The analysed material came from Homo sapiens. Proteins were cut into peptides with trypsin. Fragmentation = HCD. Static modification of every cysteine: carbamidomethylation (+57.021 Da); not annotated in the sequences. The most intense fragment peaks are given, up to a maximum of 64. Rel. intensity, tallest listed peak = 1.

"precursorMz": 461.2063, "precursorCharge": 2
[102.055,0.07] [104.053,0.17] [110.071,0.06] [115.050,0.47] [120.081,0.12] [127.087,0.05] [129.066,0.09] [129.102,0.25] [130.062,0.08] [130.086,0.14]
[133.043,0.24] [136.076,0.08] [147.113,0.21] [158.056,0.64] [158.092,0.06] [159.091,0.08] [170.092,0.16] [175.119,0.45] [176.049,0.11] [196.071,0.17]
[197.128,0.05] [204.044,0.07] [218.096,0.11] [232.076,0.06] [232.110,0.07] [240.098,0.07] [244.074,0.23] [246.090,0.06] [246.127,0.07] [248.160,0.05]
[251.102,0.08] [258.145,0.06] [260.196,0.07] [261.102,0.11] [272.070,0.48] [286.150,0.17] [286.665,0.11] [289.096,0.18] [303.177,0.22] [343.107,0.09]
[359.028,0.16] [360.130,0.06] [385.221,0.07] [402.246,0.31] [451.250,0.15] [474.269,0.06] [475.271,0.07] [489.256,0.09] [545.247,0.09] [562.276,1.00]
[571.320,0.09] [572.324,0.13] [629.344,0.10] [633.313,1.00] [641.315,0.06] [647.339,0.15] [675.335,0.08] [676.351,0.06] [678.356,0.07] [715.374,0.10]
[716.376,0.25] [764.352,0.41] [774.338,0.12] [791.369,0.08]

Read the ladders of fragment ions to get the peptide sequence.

The precursor at m/z 461.2063, charge 2+, has a neutral mass of 920.398 Da.

y ions read from the C-terminal end; the starting point is water plus a proton (19.018):
y1 175.119: +156.101 = R
y2 303.177: +128.058 = Q
y3 402.246: +99.069 = V
y4 562.276: +160.030 = C(+57.02)
y5 633.313: +71.037 = A
y6 764.352: +131.039 = M
Step from the last y ion to MH+: 157.05 = N with the terminal +43.01

The b series goes from the N-terminus, and its starting value is a proton (1.007):
b1 158.056: +157.049 = N with the terminal +43.01
b2 289.096: +131.040 = M
b3 360.130: +71.034 = A

The assignment is (carb)-NMACVQR, and calculation gives its mass as 920.396 Da.

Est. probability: 0.99
Ions assigned:
| m/z | ion |
|---|---|
| 104.05 | imm(M) |
| 130.06 | a(1) |
| 133.04 | imm(C(cam)) |
| 158.06 | b(1) |
| 158.09 | y(1)-NH3 |
| 175.12 | y(1) |
| 232.08 | internal-AC |
| 261.10 | a(2) |
| 272.07 | b(2)-NH3 |
| 286.15 | y(2)-NH3 |
| 289.10 | b(2) |
| 303.18 | y(2) |
| 343.11 | b(3)-NH3 |
| 360.13 | b(3) |
| 385.22 | y(3)-NH3 |
| 402.25 | y(3) |
| 545.25 | y(4)-NH3 |
| 562.28 | y(4) |
| 633.31 | y(5) |
| 764.35 | y(6) |